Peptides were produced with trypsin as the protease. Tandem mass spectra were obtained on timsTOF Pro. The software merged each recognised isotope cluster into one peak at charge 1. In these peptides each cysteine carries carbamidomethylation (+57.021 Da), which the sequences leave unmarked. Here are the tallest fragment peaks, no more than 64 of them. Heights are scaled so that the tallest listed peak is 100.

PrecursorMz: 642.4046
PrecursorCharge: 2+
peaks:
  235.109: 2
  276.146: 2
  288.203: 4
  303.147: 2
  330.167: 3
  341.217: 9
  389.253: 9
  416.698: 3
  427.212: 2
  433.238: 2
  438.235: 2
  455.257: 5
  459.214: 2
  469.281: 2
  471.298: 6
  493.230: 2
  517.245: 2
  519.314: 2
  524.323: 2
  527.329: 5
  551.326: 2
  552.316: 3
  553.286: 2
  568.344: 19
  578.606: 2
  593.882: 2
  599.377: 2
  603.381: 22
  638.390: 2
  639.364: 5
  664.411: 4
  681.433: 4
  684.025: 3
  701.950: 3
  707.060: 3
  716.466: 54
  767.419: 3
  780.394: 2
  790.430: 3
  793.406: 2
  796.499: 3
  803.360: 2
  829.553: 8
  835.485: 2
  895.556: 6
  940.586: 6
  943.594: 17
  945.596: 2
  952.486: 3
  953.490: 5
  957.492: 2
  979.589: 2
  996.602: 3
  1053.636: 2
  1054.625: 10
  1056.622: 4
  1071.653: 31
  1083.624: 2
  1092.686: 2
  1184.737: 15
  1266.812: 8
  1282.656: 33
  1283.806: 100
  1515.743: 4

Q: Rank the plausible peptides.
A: VLQNIIK[+86.0368]TLR [good]

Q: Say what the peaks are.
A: 288.20 (y2+); 389.25 (y3+); 603.38 (y4+); 716.47 (y5+); 829.55 (y6+); 943.59 (y7+); 1071.65 (y8+); 1184.74 (y9+); 341.22 (b3+); 455.26 (b4+); 568.34 (b5+); 681.43 (b6+); 895.56 (b7+); 996.60 (b8+); 1053.64 (y8-H2O+); 1054.63 (y8-NH3+); 527.33 (y8-H2O++); 438.24 (b4-NH3+); 551.33 (b5-NH3+); 664.41 (b6-NH3+); 979.59 (b8-NH3+); 1283.81 (prec+)

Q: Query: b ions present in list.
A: b3, b4, b5, b6, b7 and b8.

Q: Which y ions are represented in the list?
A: y2, y3, y4, y5, y6, y7, y8 and y9.